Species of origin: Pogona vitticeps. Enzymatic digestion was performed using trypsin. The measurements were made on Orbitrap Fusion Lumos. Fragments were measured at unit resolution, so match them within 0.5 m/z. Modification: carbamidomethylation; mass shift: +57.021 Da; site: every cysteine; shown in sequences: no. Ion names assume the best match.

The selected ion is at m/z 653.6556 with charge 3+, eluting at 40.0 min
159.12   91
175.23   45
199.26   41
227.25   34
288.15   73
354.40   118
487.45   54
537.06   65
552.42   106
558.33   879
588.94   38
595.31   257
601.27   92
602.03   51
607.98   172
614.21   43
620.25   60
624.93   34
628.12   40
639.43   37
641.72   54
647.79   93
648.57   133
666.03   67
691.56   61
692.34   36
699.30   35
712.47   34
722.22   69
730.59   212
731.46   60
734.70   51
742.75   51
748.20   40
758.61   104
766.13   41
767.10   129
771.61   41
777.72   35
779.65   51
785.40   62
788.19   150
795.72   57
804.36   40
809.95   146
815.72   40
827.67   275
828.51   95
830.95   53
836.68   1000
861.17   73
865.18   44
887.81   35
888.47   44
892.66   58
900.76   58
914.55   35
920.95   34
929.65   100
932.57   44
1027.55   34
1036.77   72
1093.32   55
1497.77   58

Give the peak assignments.
b2 (159.12), y1 (175.23), b3 (288.15), y9^2 (537.06), y14-H2O^3 or y14-NH3^3 (552.42), y14^3 (558.33), precursor-H2O^3 (647.79), y11^2 (666.03), y12^2 (730.59), b14^2 (758.61), y13^2 (788.19), y14-H2O^2 (827.67), y14^2 (836.68), y7 (914.55), y16^2 (929.65), b14-H2O (1497.77)

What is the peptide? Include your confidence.
  TGEPDEEEGTLRNSIRR (firm, 99%)

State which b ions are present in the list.
b2, b3 and b14.

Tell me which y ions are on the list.
y1, y7, y9, y11, y12, y13, y14 and y16.